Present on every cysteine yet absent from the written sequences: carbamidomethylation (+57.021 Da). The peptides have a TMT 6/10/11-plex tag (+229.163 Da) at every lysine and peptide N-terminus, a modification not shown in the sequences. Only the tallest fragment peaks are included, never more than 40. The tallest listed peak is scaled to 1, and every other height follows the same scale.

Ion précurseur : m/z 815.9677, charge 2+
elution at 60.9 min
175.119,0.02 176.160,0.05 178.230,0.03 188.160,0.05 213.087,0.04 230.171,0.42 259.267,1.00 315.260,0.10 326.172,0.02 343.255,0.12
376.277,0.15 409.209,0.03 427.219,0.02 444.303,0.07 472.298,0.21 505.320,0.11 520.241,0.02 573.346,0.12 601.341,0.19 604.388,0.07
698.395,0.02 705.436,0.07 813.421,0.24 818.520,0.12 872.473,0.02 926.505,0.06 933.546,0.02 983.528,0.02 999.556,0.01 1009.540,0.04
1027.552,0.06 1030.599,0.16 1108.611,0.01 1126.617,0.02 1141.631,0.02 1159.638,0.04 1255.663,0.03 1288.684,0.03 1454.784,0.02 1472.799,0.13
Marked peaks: 376.277 y1+, 505.320 y2+, 604.388 y3+, 705.436 y4+, 818.520 y5+, 933.546 y6+, 1030.599 y7+, 1159.638 y8+, 1288.684 y9+, 343.255 b1+, 472.298 b2+, 601.341 b3+, 698.395 b4+, 813.421 b5+, 926.505 b6+, 1027.552 b7+, 1126.617 b8+, 1255.663 b9+, 1141.631 y8-H2O+, 1009.540 b7-H2O+, 1108.611 b8-H2O+, 315.260 a1+, 444.303 a2+, 573.346 a3+, 999.556 a7+, 213.087 int. PD, 326.172 int. PDL, 427.219 int. PDLT, 230.171 cleaved tag
Peptide matches:
  LEEPDLTVEK - 99%
PTMs: only the fixed ones | Chemical formula: C67[13C]8H125N13[15N]2O24 | Error: -1.4 ppm | Backbone bonds with an ion: 9 of 9 | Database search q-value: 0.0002 | Neutral mass: 1629.921 Da

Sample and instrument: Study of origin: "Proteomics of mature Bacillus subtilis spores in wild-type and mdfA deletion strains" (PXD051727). Source species: Bacillus subtilis PY79. Sample conditions: strain: PY79; material: mature spores; extract: high pH reversed-phase peptide fraction; fraction: 1. Peptides were produced with trypsin as the protease. Measured on Orbitrap Fusion.